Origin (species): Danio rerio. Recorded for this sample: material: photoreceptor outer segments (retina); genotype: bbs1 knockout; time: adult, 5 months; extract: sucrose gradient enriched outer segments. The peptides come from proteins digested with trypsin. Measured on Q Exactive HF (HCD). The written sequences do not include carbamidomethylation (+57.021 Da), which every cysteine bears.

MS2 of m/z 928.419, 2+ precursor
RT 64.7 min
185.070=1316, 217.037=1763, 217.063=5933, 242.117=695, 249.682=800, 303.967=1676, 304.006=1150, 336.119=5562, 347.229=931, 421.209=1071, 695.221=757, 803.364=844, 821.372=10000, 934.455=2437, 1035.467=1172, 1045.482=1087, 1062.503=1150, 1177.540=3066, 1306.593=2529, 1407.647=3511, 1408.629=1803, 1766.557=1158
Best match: none found